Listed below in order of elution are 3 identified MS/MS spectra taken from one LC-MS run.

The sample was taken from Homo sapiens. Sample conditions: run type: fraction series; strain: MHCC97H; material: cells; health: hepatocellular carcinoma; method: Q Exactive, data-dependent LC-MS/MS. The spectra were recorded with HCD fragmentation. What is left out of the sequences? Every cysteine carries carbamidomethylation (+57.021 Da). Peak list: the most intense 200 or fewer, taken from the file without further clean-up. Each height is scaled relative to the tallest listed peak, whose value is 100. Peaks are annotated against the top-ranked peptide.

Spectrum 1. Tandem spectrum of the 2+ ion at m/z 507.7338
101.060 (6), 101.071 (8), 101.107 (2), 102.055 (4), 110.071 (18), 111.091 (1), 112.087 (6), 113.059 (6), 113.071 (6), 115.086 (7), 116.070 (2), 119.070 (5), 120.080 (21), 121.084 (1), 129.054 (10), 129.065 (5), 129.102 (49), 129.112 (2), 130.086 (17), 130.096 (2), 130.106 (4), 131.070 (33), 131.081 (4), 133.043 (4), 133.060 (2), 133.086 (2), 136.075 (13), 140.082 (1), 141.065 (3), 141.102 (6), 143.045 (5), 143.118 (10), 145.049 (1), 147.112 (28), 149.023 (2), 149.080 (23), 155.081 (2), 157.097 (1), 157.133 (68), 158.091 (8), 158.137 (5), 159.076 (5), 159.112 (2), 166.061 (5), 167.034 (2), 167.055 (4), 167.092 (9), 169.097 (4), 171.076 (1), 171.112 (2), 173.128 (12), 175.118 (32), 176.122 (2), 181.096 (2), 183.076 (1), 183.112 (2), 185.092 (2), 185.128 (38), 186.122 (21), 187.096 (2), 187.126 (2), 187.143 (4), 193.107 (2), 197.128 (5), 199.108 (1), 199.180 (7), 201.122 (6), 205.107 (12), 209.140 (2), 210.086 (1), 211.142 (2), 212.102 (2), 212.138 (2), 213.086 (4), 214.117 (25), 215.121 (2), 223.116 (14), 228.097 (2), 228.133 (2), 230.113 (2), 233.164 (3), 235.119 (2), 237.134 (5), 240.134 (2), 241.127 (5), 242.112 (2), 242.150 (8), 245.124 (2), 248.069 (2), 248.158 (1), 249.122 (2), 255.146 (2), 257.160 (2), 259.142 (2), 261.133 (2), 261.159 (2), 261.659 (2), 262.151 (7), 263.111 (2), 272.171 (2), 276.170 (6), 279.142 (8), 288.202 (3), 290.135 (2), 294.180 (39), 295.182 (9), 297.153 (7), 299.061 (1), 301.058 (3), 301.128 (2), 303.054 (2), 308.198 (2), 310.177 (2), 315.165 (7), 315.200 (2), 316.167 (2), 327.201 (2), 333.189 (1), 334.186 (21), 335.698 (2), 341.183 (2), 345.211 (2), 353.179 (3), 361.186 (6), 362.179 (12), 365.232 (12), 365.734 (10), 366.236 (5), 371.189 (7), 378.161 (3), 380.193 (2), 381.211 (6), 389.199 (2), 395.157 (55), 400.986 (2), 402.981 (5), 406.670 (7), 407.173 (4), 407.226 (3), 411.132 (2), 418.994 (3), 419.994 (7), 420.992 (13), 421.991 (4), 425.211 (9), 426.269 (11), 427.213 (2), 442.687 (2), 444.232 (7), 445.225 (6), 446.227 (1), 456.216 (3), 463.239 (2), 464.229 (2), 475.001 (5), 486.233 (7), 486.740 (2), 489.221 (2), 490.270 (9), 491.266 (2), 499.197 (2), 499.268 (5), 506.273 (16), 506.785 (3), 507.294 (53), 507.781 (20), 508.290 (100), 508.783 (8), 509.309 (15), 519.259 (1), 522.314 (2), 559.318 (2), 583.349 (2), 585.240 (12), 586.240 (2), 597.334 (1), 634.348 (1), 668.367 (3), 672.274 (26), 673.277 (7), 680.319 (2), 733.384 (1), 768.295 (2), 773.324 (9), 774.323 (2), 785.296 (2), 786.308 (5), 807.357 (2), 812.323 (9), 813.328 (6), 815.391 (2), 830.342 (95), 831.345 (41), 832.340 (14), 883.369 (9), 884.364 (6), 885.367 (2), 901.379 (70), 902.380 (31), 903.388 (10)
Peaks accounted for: 112.087 (imm R-NH3); 129.112 (imm R); 133.043 (imm C(cam)); 136.075 (imm Y); 157.133 (a2+); 158.091 (y1-NH3+); 158.137 (a2+ isotope); 175.118 (y1+); 176.122 (y1+ isotope); 185.128 (b2+); 212.102 (int(AGT-H2O)); 230.113 (int(AGT)); 242.150 (b3+); 245.124 (y2-NH3+); 262.151 (y2+); 378.161 (y6-H2O++); 406.670 (y7-H2O++); 407.173 (y7-H2O++ isotope); 411.132 (int(SCY)); 425.211 (y3+); 442.687 (y8-NH3++); 585.240 (y4+); 586.240 (y4+ isotope); 672.274 (y5+); 673.277 (y5+ isotope); 773.324 (y6+); 774.323 (y6+ isotope); 812.323 (y7-H2O+); 813.328 (y7-H2O+ isotope); 830.342 (y7+); 831.345 (y7+ isotope); 832.340 (y7+ 2nd isotope); 883.369 (y8-H2O+); 901.379 (y8+); 902.380 (y8+ isotope); 903.388 (y8+ 2nd isotope)
Proposed peptides: {"IAGTSCYSR": 0.99}
Mass error: -6.9 ppm
Matched intensity: 34%

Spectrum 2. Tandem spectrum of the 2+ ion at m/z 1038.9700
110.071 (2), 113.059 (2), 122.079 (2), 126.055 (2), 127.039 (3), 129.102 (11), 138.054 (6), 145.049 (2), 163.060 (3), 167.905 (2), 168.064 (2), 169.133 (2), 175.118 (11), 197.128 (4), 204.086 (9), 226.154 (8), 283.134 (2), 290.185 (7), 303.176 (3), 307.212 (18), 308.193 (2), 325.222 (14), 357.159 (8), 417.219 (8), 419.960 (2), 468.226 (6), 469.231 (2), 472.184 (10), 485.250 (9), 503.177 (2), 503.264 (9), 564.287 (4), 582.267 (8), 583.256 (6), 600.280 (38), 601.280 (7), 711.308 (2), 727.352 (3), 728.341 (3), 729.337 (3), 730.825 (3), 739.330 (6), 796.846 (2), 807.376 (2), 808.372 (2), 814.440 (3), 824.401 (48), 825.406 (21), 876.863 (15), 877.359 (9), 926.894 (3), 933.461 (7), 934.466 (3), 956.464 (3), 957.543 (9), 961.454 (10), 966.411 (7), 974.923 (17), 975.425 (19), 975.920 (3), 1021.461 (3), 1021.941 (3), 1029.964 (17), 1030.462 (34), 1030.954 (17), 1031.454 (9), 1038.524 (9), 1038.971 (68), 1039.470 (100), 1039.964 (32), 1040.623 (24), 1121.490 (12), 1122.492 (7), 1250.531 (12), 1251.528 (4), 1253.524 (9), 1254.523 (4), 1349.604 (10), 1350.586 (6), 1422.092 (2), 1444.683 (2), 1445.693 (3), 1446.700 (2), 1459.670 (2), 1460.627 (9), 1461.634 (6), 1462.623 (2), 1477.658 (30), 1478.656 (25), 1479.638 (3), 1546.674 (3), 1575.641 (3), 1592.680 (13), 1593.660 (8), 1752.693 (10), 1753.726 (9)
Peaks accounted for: 110.071 (imm H); 169.133 (int(PV-CO)); 175.118 (y1+); 197.128 (int(PV)); 226.154 (b2+); 303.176 (y2+); 307.212 (b3-H2O+); 308.193 (b3-NH3+); 325.222 (b3+); 357.159 (int(PVC)); 417.219 (y3+); 468.226 (b4-NH3+); 469.231 (b4-NH3+ isotope); 472.184 (int(PVCN(+0.98))); 485.250 (b4+); 564.287 (y4+); 582.267 (b5-H2O+); 583.256 (b5-NH3+); 600.280 (b5+); 601.280 (b5+ isotope); 711.308 (b6-NH3+); 727.352 (y5+); 728.341 (b6+); 730.825 (y11-NH3++); 739.330 (y11++); 796.846 (y12++); 807.376 (y6-NH3+); 824.401 (y6+); 825.406 (y6+ isotope); 876.863 (y13++); 877.359 (y13++ isotope); 961.454 (y7+); 966.411 (y15-NH3++); 974.923 (y15++); 975.425 (y15++ isotope); 975.920 (y15++ 2nd isotope); 1029.964 (parent-H2O++); 1030.462 (parent-NH3++); 1038.971 (parent++); 1039.470 (parent++ isotope); 1039.964 (parent++ 2nd isotope); 1121.490 (y8+); 1122.492 (y8+ isotope); 1250.531 (y9+); 1251.528 (y9+ isotope); 1253.524 (b10+); 1254.523 (b10+ isotope); 1349.604 (y10+); 1350.586 (b11+); 1460.627 (y11-NH3+); 1461.634 (y11-NH3+ isotope); 1477.658 (y11+); 1478.656 (y11+ isotope); 1575.641 (y12-NH3+); 1592.680 (y12+); 1752.693 (y13+)
Proposed peptides: {"KPVCN(+0.98)QVECHPYFNQR": 0.99}
Mass error: -2.5 ppm
Matched intensity: 79%

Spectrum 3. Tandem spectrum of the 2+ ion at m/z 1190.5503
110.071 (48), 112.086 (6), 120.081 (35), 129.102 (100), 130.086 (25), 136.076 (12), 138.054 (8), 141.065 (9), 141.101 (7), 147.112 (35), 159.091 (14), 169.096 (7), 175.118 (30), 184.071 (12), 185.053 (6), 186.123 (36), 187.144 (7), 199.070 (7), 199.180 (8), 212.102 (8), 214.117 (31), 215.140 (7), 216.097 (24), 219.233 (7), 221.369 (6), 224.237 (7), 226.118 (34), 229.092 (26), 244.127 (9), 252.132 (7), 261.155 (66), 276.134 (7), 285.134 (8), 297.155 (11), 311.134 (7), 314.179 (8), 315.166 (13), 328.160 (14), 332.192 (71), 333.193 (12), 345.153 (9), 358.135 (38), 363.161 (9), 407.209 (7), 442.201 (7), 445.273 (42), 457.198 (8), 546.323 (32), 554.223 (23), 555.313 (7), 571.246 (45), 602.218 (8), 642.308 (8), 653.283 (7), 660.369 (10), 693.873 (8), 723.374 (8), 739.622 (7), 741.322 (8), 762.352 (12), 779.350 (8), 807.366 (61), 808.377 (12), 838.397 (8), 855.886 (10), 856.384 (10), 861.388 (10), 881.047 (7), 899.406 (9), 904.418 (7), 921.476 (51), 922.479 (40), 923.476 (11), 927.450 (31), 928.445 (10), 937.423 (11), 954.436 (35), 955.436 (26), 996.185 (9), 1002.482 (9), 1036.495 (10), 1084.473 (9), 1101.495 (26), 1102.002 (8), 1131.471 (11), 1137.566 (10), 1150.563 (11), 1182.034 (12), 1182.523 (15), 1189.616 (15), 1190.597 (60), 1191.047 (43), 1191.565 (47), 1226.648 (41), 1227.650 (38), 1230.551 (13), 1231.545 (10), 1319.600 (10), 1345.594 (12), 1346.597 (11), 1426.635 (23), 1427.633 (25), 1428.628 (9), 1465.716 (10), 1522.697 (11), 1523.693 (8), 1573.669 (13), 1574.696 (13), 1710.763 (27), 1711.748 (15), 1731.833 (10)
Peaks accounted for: 110.071 (imm H); 120.081 (imm F); 129.102 (y1-H2O+); 130.086 (y1-NH3+); 147.112 (y1+); 186.123 (a2+); 187.144 (int(TI-CO)); 214.117 (b2+); 215.140 (int(TI)); 216.097 (int(NT)); 229.092 (int(NN)); 244.127 (y2-NH3+); 261.155 (y2+); 285.134 (int(HF)); 311.134 (b3-NH3+); 314.179 (y3-H2O+); 315.166 (y3-NH3+); 328.160 (b3+); 332.192 (y3+); 333.193 (y3+ isotope); 345.153 (int(FNT-H2O)); 358.135 (int(NNE)); 363.161 (int(FNT)); 442.201 (b4+); 445.273 (y4+); 457.198 (int(VNNE)); 546.323 (y5+); 554.223 (b5-NH3+); 571.246 (b5+); 653.283 (b6-NH3+); 660.369 (y6+); 807.366 (b7+); 808.377 (b7+ isotope); 855.886 (y14++); 856.384 (y14++ isotope); 921.476 (y8+); 922.479 (y8+ isotope); 923.476 (y8+ 2nd isotope); 937.423 (b8-NH3+); 954.436 (b8+); 955.436 (b8+ isotope); 1036.495 (y9+); 1084.473 (b9-NH3+); 1101.495 (b9+); 1150.563 (y10+); 1182.034 (parent-NH3++); 1230.551 (b10+); 1231.545 (b10+ isotope); 1426.635 (y12+); 1427.633 (y12+ isotope); 1428.628 (y12+ 2nd isotope); 1573.669 (b13+); 1710.763 (y14+)
Proposed peptides: {"NVNNEVHFFENN(+0.98)NFNTIANK": 0.90}
Mass error: -0.8 ppm
Matched intensity: 62%